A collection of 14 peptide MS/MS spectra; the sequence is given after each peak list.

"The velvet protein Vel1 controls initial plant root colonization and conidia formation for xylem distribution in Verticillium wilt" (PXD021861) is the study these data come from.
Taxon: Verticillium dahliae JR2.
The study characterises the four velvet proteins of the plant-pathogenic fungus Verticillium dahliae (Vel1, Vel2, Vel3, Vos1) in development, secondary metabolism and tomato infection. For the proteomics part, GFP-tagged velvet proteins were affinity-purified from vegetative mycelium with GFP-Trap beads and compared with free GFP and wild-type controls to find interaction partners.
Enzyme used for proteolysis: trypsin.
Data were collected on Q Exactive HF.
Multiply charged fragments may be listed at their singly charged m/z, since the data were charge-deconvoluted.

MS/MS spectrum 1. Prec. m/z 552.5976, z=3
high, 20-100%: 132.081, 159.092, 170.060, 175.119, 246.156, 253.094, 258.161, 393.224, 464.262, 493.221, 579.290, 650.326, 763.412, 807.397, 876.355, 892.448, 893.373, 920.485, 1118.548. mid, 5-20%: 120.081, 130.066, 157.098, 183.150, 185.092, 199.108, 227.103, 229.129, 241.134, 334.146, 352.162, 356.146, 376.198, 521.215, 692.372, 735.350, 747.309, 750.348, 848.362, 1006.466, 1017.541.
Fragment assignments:
ion	m/z
y10+	1118.548
y4+	464.262
y5+	579.290
y6+	650.326
immonium W	159.092
b7+	893.373
y3+	393.224
y1+	175.119
DH internal	253.094
y2+	246.156
y8+	892.448
a2+	258.161
y7+	763.412
b8+	1006.466
VDH internal	352.162
immonium F	120.081
PE-CO internal	199.108
PEE internal	356.146
PE internal	227.103
y13++	735.350
y2-NH3+	229.129
y3-NH3+	376.198
Peptide call: WVDHPEELADAFAR, 0.99
Formula: C75H106N20O23
Neutral mass: 1654.771 Da
Residues the ladder does not order: V2-H4, P5-E6

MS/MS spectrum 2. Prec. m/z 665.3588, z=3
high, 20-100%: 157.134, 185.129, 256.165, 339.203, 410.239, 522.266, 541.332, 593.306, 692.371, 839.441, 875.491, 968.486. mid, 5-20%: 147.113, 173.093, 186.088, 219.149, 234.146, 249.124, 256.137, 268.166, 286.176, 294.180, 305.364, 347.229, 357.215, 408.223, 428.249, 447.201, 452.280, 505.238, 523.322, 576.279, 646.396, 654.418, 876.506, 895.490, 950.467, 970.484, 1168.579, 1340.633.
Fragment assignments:
ion	m/z
y5+	593.306
y7+	839.441
y6+	692.371
y8+	968.486
b2+	185.129
b3+	256.165
a2+	157.134
y4+	522.266
b6+	541.332
y2+	294.180
b6-H2O+	523.322
y3+	408.223
b7+	654.418
AAIT internal	357.215
y12+	1340.633
b10-H2O+	895.490
AIT internal	286.176
y5-NH3+	576.279
y8-H2O+	950.467
AIT-H2O internal	268.166
TA internal	173.093
AN internal	186.088
y1+	147.113
y4-NH3+	505.238
b5-H2O+	452.280
ANNF internal	447.201
Peptide call: LAAITALGDSLEFVANNFK, 0.98
Formula: C91H144N22O28
Neutral mass: 1993.055 Da
Residues the ladder does not order: L1-A2, I4-A6, G8-L11

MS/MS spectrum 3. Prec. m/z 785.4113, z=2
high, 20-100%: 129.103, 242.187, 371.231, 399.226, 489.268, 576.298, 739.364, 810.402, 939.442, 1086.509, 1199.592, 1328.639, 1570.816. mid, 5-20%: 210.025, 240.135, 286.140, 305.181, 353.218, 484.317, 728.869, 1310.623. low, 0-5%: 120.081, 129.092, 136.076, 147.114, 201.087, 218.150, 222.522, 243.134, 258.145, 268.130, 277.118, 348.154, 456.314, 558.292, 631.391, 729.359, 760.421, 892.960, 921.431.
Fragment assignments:
ion	m/z
y1-H2O+	129.103
y12+	1328.639
y10+	1086.509
y5+	489.268
y9+	939.442
y8+	810.402
b3+	371.231
y11+	1199.592
y6+	576.298
b2+	242.187
y7+	739.364
b3-H2O+	353.218
y3+	305.181
b4+	484.317
y13++	728.869
KE-H2O internal	240.135
y12-H2O+	1310.623
y1+	147.114
immonium F	120.081
EL internal	243.134
EA internal	201.087
FEA internal	348.154
b6+	760.421
y9-H2O+	921.431
y2+	218.150
b5+	631.391
immonium Y	136.076
KE internal	258.145
FE internal	277.118
y6-H2O+	558.292
Peptide call: LKELFEAYSPSSAK, 0.99
Formula: C72H112N16O23
Neutral mass: 1568.808 Da
Residues the ladder does not order: P10-S11

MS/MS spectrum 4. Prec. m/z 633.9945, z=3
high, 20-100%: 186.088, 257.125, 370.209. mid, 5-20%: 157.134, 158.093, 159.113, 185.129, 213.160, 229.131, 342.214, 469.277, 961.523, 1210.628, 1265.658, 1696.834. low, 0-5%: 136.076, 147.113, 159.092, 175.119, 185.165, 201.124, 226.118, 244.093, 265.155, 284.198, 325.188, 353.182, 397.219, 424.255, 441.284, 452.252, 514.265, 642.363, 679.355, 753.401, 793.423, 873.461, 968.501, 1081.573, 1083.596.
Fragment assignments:
ion	m/z
a2+	159.113
y9+	1210.628
y13-NH3+	1696.834
immonium Y	136.076
y5+	642.363
y4+	514.265
y10++	679.355
y1+	147.113
Peptide call: SVQDIFNYYKKFGYK, 0.90
Formula: C92H130N20O24
Neutral mass: 1898.962 Da
Residues the ladder does not order: S1-I5, N7-K10, F12-Y14

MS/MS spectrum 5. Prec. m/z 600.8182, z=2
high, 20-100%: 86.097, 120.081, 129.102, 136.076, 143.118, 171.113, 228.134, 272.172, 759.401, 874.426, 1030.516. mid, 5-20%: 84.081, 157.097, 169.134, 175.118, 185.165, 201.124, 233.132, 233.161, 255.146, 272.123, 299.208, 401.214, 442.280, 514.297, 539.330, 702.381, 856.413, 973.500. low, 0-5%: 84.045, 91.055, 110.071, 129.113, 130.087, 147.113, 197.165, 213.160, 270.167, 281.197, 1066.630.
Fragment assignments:
ion	m/z
y8+	874.426
GV-CO internal	129.102
y7+	759.401
a2+	143.118
b3+	228.134
y2+	272.172
immonium L/I	86.097
y10+	1030.516
b2+	171.113
y1+	175.118
GV internal	157.097
y9+	973.500
SL internal	201.124
y6+	702.381
y2-NH3+	255.146
y4+	514.297
y3+	401.214
GVD internal	272.123
y8-H2O+	856.413
immonium E-H2O	84.045
immonium R	129.113
Peptide call: GLGVDGTSLEPR, 0.90
Formula: C50H85N15O19
Neutral mass: 1199.622 Da
Residues the ladder does not order: G1-L2, T7-S8

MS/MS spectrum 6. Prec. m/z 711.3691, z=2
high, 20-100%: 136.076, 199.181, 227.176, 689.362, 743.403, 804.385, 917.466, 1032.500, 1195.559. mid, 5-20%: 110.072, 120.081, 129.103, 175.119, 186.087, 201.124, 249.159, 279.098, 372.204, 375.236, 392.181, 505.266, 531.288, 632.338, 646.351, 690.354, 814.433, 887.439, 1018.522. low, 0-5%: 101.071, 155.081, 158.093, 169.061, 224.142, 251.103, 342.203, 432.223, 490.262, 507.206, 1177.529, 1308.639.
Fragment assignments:
ion	m/z
y10+	1195.559
y9+	1032.500
a2+	199.181
y7+	804.385
y8+	917.466
y6+	689.362
b2+	227.176
immonium Y	136.076
y1+	175.119
YD internal	279.098
LYD internal	392.181
y4+	531.288
b4+	505.266
y5+	632.338
TV internal	201.124
YD-CO internal	251.103
y1-NH3+	158.093
YDLD internal	507.206
y11+	1308.639
immonium Q	101.071
y3+	432.223
Peptide call: LLYDLDGTVQER, 0.99
Formula: C62H100N16O22
Neutral mass: 1420.724 Da
Residues the ladder does not order: Q10-E11

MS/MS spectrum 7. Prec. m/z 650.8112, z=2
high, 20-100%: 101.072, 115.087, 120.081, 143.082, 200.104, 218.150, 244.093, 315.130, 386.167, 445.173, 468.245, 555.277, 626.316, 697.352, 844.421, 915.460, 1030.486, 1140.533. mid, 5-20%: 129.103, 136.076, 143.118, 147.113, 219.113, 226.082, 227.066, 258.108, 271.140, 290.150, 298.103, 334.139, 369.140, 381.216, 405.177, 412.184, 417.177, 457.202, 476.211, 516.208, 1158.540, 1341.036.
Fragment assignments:
ion	m/z
y8+	844.421
y7+	697.352
y10+	1030.486
y9+	915.460
y6+	626.316
immonium Q	101.072
y5+	555.277
QD internal	244.093
immonium F	120.081
y11-H2O+	1140.533
AQD internal	315.130
b2+	143.082
y4+	468.245
a2+	115.087
b4+	386.167
y2+	218.150
AQ internal	200.104
y1+	147.113
y3+	381.216
y1-H2O+	129.103
b4-NH3+	369.140
b3+	271.140
immonium Y	136.076
DAFA internal	405.177
AFA internal	290.150
DAF internal	334.139
y11+	1158.540
AF internal	219.113
b5+	457.202
Peptide call: AAQDAFAASSYAK, 0.99
Formula: C57H85N15O20
Neutral mass: 1299.608 Da
Residues the ladder does not order: none

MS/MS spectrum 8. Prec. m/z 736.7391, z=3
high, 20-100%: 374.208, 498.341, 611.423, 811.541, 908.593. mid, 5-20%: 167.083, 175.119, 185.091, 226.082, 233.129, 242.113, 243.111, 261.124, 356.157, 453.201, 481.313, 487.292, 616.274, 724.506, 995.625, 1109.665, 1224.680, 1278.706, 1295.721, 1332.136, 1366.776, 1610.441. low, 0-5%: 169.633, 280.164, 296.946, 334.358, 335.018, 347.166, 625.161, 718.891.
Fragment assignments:
ion	m/z
y8+	908.593
y4+	498.341
y7+	811.541
y5+	611.423
PYL internal	374.208
b2+	242.113
PY internal	261.124
y9+	995.625
PY-CO internal	233.129
b5+	616.274
SP-H2O internal	167.083
b3+	356.157
y1+	175.119
QN internal	243.111
y6+	724.506
y13+	1366.776
y11+	1224.680
y10+	1109.665
y12+	1295.721
PYLL internal	487.292
y12-NH3+	1278.706
SP internal	185.091
y4-NH3+	481.313
Peptide call: (+42.01)-AQNPYLLAADNSPSLLPLLR, 0.99
Formula: C100H162N26O30
Neutral mass: 2207.195 Da
Residues the ladder does not order: A1-Q2, P4-Y5, P17-L19

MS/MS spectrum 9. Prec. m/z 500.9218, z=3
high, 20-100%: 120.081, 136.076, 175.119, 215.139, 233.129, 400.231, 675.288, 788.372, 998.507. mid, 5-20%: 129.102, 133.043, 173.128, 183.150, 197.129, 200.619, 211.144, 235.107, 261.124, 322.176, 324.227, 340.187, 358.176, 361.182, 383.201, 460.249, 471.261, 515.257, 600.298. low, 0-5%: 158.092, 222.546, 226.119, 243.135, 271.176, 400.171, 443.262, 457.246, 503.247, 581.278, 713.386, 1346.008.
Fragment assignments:
ion	m/z
y3+	400.231
y5+	675.288
PY-CO internal	233.129
a2+	215.139
y1+	175.119
immonium Y	136.076
y6+	788.372
y8+	998.507
LP-CO internal	183.150
PY internal	261.124
LPYP internal	471.261
LP internal	211.144
y4+	515.257
immonium C(cam)	133.043
b3+	340.187
PYP internal	358.176
b3-H2O+	322.176
y3-NH3+	383.201
y3++	200.619
b5+	600.298
PLL internal	324.227
b2+	243.135
b6+	713.386
PQ internal	226.119
b4+	503.247
y1-NH3+	158.092
Peptide call: ELPYPLLC(+57.02)DPQR, 0.99
Formula: C67H105N17O20S
Neutral mass: 1499.744 Da
Residues the ladder does not order: E1-L2, P10-Q11

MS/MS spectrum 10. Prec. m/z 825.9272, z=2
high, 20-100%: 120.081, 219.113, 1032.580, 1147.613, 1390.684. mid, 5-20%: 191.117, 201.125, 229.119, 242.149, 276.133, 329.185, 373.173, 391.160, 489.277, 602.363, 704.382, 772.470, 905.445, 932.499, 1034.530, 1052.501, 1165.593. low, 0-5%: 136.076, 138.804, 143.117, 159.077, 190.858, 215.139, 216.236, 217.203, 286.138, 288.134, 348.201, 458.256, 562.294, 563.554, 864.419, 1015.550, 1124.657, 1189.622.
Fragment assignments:
ion	m/z
y9+	1032.580
immonium F	120.081
y10+	1147.613
b2+	219.113
b4+	391.160
a2+	191.117
y4+	489.277
y5+	602.363
LS internal	201.125
y7+	772.470
DI internal	229.119
b3+	276.133
GDI internal	286.138
y9-NH3+	1015.550
immonium Y	136.076
Peptide call: FAGDIDPYAVLSLNR, 0.99
Formula: C75H115N19O23
Neutral mass: 1649.840 Da
Residues the ladder does not order: F1-A2, P7-Y8, A9-V10, S12-R15

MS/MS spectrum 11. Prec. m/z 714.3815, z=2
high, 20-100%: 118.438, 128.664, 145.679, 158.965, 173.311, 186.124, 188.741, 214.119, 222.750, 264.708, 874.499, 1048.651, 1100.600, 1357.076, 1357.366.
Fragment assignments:
ion	m/z
y9+	1100.600
a2+	186.124
b2+	214.119
y7+	874.499
Peptide call: NVNPETQEQIKK, 0.90
Formula: C60H102N18O22
Neutral mass: 1426.748 Da
Residues the ladder does not order: N1-V2, P4-E5, T6-K12

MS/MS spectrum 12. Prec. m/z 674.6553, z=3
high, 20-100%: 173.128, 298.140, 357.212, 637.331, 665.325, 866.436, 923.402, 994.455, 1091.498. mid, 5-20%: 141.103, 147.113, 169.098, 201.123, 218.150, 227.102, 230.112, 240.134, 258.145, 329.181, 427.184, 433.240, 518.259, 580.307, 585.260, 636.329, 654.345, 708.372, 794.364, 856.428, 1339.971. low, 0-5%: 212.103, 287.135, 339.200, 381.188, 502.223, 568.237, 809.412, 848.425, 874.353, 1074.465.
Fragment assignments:
ion	m/z
y10+	1091.498
a2+	173.128
y9+	994.455
PAE internal	298.140
y8+	923.402
y6+	665.325
b2+	201.123
y7+	794.364
y5+	518.259
PA internal	169.098
b3+	329.181
PA-CO internal	141.103
PAEE internal	427.184
y2+	218.150
QT internal	230.112
y1+	147.113
QT-H2O internal	212.103
y10-NH3+	1074.465
TGQ internal	287.135
Peptide call: TVQSTGQTQPAEEFGNEAK, 0.90
Formula: C84H132N24O34
Neutral mass: 2020.944 Da
Residues the ladder does not order: T1-V2, S4-Q9, G15-E17

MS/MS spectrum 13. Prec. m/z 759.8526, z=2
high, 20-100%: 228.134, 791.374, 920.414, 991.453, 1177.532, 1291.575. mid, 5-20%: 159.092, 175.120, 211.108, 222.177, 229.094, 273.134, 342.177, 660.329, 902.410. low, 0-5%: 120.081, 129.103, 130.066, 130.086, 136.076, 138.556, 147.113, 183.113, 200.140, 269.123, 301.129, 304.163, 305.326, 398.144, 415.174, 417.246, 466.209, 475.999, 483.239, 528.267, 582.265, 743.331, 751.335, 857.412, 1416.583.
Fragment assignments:
ion	m/z
y8+	991.453
y7+	920.414
y9+	1177.532
y6+	791.374
y10+	1291.575
b2+	228.134
b3+	342.177
y1+	175.120
immonium W	159.092
y5+	660.329
NW-CO internal	273.134
NN internal	229.094
b2-NH3+	211.108
y7-H2O+	902.410
NW internal	301.129
y3+	417.246
NNW internal	415.174
b5-NH3+	582.265
a2+	200.140
p-NH3++	751.335
y2+	304.163
Peptide call: INNWAEMNEIER, 0.99
Formula: C64H99N19O22S
Neutral mass: 1517.691 Da
Residues the ladder does not order: I1-N2, N8-E9

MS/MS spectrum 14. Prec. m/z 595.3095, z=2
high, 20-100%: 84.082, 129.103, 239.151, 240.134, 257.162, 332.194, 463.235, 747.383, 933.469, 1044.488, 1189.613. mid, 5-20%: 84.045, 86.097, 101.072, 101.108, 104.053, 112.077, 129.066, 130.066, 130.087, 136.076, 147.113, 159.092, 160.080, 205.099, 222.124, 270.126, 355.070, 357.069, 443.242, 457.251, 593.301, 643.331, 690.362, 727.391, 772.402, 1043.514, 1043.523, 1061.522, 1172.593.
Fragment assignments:
ion	m/z
y1-H2O+	129.103
y9+	933.469
immonium K-NH3	84.082
y8+	747.383
p+	1189.613
y4+	463.235
b2-NH3+	240.134
b2-H2O+	239.151
y10-NH3+	1044.488
y3+	332.194
b2+	257.162
y7+	690.362
y1+	147.113
immonium Q	101.072
y1-NH3+	130.087
immonium Q-NH3	84.045
b3+	443.242
b7+	727.391
immonium L/I	86.097
b10+	1043.514
immonium M	104.053
a1+	101.108
y10+	1061.522
immonium W	159.092
Peptide call: KQWGGGIMGQK, 0.99
Formula: C52H84N16O14S
Neutral mass: 1188.604 Da
Residues the ladder does not order: G5-I7, G9-Q10